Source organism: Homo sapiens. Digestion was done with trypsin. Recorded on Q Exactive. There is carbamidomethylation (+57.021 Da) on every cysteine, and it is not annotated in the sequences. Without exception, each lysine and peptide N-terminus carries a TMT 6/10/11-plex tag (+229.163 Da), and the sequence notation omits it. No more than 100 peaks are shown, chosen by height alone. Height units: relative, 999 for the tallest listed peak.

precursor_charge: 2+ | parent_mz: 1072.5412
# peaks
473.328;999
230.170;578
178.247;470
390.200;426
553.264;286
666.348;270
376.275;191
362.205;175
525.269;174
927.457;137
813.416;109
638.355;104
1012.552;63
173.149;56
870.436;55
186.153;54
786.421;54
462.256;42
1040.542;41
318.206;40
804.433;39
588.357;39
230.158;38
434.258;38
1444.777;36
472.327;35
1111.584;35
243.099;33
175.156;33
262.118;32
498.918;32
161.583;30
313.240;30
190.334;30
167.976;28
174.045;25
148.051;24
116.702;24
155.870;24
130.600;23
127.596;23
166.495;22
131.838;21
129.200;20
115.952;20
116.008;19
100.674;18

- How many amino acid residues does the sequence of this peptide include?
  Number of residues: 15.

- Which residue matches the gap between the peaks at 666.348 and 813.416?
  The spacing comes out at 147.068. That corresponds to phenylalanine (F), residue mass 147.068.

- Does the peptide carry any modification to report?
  No reportable modification.

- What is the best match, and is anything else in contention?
  - CYLFGGLANDSEDPK	very strong, 99%

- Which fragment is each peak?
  {"230.170": "tag ion", "262.118": "int. FGG", "362.205": "a1", "376.275": "y1", "390.200": "b1", "473.328": "y2", "525.269": "a2", "553.264": "b2", "588.357": "y3", "638.355": "a3", "666.348": "b3", "786.421": "y5-H2O", "804.433": "y5", "813.416": "b4", "870.436": "b5", "927.457": "b6", "1012.552": "a7", "1040.542": "b7", "1111.584": "b8"}

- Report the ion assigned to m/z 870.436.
  The m/z 870.436 peak is b5, meaning the first 5 residues (CYLFG), charge 1+.